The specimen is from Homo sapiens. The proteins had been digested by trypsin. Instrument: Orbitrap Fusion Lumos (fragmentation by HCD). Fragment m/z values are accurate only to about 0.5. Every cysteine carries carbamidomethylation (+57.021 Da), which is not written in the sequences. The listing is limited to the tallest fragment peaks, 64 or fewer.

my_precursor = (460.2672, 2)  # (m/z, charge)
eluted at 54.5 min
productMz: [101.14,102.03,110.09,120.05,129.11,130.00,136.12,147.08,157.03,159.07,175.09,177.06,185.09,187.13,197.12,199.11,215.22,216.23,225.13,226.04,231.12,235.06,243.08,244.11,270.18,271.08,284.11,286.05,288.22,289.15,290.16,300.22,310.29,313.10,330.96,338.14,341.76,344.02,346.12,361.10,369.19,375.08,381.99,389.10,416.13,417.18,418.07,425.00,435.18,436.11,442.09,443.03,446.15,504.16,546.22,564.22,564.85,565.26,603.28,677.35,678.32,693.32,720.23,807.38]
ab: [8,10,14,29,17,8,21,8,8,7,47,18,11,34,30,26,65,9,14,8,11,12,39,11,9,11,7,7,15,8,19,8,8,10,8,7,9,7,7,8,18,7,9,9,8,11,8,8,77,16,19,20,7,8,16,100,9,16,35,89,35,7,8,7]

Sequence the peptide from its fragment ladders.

The precursor, m/z 460.2672 with charge state 2+, has neutral mass 918.520 Da.

y series, C-terminal residue first, counted from water plus a proton (19.018):
y1 175.09: +156.07 = R
y2 288.22: +113.13 = L/I
y3 435.18: +146.96 = F
y4 564.22: +129.04 = E
y5 677.35: +113.13 = L/I
Step from the final y ion to the whole peptide (MH+): 242.18 = a gap that fits E + L/I, or K/Q + N (order open)

From these steps alone: <242.18>LEFLR. Any L could be I.

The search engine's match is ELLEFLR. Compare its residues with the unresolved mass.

242.18 Da is EL, whose residues add up to 242.127.
Whole peptide: calculated 918.517 Da, measured 918.520.

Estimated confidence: 99%
Identified fragments: y1 175.09; y2 288.22; y3 435.18; y4 564.22; y5 677.35; b2 243.08; y1-H2O 157.03; y2-H2O 270.18; y2-NH3 271.08; y3-H2O 417.18; y4-H2O 546.22; b2-H2O 225.13; b3-H2O 338.14; a1 102.03; a2 215.22; imm(F) 120.05; y3 iso1 436.11; y5 iso1 678.32